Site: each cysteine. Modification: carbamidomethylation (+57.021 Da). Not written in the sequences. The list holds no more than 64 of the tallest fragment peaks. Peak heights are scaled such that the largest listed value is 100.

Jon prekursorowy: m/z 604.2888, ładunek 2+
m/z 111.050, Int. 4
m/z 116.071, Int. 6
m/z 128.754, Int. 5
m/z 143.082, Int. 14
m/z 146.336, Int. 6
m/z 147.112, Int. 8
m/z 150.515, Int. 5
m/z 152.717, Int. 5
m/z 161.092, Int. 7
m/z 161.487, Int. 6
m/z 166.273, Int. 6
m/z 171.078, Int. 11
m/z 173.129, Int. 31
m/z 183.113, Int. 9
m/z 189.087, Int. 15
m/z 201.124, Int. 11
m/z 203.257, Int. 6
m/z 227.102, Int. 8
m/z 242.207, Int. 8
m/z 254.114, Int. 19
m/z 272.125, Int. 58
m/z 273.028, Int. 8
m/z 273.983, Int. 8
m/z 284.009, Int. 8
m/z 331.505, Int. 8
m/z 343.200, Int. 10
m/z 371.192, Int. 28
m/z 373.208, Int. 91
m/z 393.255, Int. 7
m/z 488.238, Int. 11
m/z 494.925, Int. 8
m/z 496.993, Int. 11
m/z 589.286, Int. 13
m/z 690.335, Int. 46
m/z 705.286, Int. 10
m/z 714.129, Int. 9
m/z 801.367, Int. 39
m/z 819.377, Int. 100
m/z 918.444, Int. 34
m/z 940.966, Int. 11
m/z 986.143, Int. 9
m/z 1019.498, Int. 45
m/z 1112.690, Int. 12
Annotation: 147.112 y1 +K | 373.208 y3 +PE | 488.238 y4 +D | 589.286 y5 +T | 690.335 y6 +T | 819.377 y7 +E | 918.444 y8 +V | 1019.498 y9 +T | 189.087 b2 +ST | 801.367 y7-H2O | 171.078 b2-H2O | 272.125 b3-H2O | 371.192 b4-H2O | 161.092 a2 | 173.129 internal TV-CO | 183.113 internal TV-H2O | 201.124 internal TV | 227.102 internal PE
Peptide: STTVETTDPEK (99%)
Monoisotopic mass: 1206.5616 Da | Mass error: +1.2 ppm | From protein: Rab GDP dissociation inhibitor alpha (GDI1, P31150) | Protein positions: 354-364

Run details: The sample under study is from Homo sapiens. Fragmentation: HCD.